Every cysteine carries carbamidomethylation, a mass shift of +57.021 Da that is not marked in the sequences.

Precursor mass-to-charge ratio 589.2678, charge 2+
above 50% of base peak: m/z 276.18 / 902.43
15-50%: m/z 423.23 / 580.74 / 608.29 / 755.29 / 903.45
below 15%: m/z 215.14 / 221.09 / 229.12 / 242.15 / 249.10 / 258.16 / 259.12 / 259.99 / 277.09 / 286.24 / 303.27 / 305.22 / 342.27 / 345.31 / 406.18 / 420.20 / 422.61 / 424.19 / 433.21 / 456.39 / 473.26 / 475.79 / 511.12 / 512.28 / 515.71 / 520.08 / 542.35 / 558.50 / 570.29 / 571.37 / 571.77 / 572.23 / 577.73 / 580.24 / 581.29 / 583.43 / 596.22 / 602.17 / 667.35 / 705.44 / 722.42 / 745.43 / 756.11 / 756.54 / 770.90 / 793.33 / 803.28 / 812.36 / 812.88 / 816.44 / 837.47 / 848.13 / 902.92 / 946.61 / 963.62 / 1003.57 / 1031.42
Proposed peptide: FQFFGMDASK
Conf.: very high, 99%
Other possibilities: none close
Elemental formula: C55H76N12O15S | Error: -5.4 ppm | Cleavages seen: 6 of 9 | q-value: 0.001
Fragment ions: [(258.16, "b2-H2O"), (259.12, "b2-NH3"), (276.18, "b2"), (305.22, "y3"), (406.18, "b3-NH3"), (420.20, "y4"), (423.23, "b3"), (424.19, "b3 iso1"), (542.35, "a4"), (570.29, "b4"), (580.24, "p-H2O++"), (608.29, "y6"), (755.29, "y7"), (756.11, "y7 iso1"), (902.43, "y8"), (1031.42, "b9")]

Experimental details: Derived from Prymnesium parvum. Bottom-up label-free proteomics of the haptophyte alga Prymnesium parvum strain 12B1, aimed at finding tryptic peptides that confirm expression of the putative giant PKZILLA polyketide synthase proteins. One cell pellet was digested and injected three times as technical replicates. Experimental condition: strain: 12B1; material: lyophilized cell pellet; extract: tryptic peptides (urea/SDS lysate). Enzyme: trypsin. Fragmentation: CID; instrument: Orbitrap Fusion. Expect fragment mass errors of up to 0.5 m/z.